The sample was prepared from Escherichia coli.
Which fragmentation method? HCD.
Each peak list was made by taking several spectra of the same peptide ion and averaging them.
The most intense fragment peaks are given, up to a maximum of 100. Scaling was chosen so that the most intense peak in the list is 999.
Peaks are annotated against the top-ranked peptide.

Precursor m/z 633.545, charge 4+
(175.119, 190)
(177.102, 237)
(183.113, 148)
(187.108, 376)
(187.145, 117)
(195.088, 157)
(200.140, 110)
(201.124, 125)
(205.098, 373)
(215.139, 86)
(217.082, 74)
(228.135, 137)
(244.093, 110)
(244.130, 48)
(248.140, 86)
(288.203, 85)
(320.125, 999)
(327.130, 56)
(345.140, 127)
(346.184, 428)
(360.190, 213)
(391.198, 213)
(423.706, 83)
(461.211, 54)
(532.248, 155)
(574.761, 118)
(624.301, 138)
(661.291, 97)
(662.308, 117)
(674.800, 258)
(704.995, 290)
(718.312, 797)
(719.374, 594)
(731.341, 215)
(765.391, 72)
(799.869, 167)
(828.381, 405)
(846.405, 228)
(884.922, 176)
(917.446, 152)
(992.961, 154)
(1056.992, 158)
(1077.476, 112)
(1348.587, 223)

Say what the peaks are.
175.119 y1 +R; 346.184 y3 +NG; 461.211 y4 +D; 532.248 y5 +A; 661.291 y6 +E; 718.312 y7 +G; 846.405 y8 +K; 423.706 y8^2+; 917.446 y9 +A; 1077.476 y10 +C[Carbamidomethyl]; 574.761 y11^2+ +A; 1348.587 y13 +AE; 674.800 y13^2+; 731.341 y14^2+ +I; 799.869 y15^2+ +H; 828.381 y16^2+ +G; 884.922 y17^2+ +L; 992.961 y19^2+ +DT; 662.308 y19^3+; 1056.992 y21^2+ +GA; 704.995 y21^3+; 205.098 b2 +FG; 320.125 b3 +D; 624.301 b19^3+; 177.102 a2; 187.145 TL-CO internal; 195.088 GH internal; 200.140 AK internal; 215.139 TL internal; 217.082 DT internal; 228.135 VGA internal; 244.093 GAD internal; 345.140 GADT internal

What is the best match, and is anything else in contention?
#1 FGDVGADTLGHIAEAC[Carbamidomethyl]AKGEADNGR, probability 99%

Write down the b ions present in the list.
b2, b3 and b19.